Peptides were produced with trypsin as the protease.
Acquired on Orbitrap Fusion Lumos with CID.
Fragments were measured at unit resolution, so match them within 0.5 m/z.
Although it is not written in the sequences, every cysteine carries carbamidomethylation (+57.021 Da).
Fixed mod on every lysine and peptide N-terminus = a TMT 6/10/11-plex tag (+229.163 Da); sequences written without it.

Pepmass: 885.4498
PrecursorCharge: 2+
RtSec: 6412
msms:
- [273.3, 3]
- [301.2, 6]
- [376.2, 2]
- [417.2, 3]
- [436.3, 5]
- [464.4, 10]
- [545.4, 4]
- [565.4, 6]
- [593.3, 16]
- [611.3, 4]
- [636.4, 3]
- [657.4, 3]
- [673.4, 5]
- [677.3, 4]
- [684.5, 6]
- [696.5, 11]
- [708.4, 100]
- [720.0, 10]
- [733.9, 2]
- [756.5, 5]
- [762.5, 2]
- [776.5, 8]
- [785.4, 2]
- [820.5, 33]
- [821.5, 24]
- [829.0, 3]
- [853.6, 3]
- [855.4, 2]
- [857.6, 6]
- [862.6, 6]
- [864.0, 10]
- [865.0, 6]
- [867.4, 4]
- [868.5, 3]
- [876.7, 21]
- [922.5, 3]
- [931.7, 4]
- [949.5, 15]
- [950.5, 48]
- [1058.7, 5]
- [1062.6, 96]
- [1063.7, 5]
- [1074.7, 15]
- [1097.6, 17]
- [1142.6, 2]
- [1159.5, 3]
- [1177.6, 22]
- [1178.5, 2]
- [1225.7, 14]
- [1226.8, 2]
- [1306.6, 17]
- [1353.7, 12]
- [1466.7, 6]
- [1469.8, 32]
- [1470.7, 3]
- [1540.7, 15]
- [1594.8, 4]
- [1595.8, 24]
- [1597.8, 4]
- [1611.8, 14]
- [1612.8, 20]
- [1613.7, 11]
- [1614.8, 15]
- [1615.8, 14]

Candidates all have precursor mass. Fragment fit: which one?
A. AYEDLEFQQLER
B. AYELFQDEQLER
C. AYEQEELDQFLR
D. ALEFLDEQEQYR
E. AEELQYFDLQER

A. Matched b and y ions by option: 20 for A, 13 for B, 7 for C, 3 for D and 6 for E.

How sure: very strong
Explained peaks: a1 = 273.3, b1 = 301.2, y3 = 417.2, a2 = 436.3, b2 = 464.4, y4 = 545.4, a3 = 565.4, b3 = 593.3, y5 = 673.4, b4 = 708.4, y6 = 820.5, b5 = 821.5, precursor-H2O(2+) = 876.7, a6 = 922.5, y7 = 949.5, b6 = 950.5, y8 = 1062.6, y8+i = 1063.7, b7 = 1097.6, y9 = 1177.6, y9+i = 1178.5, b8 = 1225.7, b8+i = 1226.8, y10 = 1306.6, b9 = 1353.7, b10 = 1466.7, y11 = 1469.8, y11+i = 1470.7, b11 = 1595.8